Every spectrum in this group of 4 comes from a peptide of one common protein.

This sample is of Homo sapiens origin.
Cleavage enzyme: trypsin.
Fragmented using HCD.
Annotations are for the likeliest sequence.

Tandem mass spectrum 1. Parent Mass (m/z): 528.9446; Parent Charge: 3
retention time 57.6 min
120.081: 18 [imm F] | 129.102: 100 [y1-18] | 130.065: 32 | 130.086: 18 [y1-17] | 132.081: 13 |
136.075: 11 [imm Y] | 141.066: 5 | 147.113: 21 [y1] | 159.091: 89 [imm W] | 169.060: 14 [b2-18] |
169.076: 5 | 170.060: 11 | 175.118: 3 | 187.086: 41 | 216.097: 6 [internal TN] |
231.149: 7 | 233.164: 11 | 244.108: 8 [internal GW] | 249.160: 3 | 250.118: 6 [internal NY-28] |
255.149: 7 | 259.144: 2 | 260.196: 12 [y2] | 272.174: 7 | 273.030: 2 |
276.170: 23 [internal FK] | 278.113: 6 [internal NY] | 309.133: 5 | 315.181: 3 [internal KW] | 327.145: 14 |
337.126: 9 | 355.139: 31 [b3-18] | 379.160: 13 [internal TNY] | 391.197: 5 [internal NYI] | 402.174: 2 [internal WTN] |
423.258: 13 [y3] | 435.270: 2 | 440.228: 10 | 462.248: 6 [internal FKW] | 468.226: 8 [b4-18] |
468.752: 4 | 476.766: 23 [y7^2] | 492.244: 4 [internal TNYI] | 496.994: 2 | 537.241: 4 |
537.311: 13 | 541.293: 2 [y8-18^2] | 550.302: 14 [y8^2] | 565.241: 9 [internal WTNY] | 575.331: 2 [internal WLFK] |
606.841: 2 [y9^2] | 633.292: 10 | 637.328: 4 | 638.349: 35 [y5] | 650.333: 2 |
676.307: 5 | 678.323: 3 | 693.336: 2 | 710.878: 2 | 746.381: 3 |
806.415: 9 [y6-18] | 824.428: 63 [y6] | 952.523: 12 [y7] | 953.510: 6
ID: EGWLFKWTNYIK
ID confidence: 99%
Next best: none in contention

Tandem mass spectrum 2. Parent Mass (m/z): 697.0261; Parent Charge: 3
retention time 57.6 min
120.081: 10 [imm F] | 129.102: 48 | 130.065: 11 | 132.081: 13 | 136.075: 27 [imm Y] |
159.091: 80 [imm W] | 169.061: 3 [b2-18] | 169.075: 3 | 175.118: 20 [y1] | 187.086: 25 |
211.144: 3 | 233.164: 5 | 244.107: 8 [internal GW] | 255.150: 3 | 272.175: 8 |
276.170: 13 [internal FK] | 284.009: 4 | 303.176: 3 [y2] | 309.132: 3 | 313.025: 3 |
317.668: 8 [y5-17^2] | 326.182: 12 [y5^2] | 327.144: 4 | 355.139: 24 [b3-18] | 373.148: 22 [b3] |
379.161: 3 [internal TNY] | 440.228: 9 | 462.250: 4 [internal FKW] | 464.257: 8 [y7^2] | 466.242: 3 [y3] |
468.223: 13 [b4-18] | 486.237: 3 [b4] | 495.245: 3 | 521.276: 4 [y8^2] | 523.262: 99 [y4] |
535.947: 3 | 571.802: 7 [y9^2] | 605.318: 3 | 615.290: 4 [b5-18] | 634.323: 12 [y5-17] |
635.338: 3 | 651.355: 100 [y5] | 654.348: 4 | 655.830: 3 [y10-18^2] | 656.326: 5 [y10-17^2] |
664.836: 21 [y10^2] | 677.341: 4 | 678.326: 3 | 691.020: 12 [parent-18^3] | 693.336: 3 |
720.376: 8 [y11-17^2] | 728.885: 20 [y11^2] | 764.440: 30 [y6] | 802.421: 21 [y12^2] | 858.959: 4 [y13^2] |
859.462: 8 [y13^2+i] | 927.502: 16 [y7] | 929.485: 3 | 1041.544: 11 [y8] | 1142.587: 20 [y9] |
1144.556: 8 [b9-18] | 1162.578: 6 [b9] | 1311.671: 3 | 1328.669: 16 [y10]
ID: EGWLFKWTNYIKGYQR
ID confidence: 99%
Next best: none in contention

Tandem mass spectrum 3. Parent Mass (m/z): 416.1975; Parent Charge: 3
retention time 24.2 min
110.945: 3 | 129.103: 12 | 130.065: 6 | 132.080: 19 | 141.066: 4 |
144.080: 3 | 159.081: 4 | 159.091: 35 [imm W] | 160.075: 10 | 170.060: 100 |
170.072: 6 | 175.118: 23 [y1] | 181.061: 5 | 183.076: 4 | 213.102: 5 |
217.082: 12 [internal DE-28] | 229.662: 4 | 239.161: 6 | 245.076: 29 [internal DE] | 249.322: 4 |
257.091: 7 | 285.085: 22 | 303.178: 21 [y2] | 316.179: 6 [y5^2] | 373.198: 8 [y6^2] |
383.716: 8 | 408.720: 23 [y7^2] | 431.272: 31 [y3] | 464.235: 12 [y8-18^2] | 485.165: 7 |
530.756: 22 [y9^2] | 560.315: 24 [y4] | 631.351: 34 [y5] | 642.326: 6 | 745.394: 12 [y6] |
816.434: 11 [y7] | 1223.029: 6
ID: WDEANAEKQR
ID confidence: 99%
Next best: none in contention

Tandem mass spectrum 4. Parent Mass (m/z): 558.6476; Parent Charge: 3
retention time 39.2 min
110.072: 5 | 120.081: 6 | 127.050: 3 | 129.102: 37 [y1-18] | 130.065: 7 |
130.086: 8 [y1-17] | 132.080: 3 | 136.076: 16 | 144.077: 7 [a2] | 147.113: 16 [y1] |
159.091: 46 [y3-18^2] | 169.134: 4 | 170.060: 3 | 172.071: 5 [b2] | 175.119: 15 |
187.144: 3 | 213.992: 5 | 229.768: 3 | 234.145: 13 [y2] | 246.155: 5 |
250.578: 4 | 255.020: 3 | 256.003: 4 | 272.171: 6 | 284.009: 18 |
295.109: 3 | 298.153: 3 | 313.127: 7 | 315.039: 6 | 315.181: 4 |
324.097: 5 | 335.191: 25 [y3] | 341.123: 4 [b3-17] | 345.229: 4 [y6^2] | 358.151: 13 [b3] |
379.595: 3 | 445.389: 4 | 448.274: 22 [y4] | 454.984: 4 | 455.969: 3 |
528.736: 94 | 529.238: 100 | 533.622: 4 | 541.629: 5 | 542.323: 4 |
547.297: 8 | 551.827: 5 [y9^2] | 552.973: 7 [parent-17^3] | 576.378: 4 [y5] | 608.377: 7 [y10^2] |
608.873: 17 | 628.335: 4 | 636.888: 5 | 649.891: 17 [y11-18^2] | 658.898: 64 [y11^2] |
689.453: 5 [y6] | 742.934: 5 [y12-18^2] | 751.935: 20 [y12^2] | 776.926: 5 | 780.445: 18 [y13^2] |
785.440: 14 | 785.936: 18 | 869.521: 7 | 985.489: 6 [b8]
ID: NGWTLRQEIKITSK
ID confidence: 99%
Next best: none in contention

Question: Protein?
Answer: Oxysterol-binding protein 1 (OSBP, P22059).

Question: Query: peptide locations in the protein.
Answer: EGWLFKWTNYIK (92-103), EGWLFKWTNYIKGYQR (92-107), NGWTLRQEIKITSK (535-548), WDEANAEKQR (729-738).

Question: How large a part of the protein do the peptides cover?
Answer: They cover 5% of the protein, 40 of its 807 residues.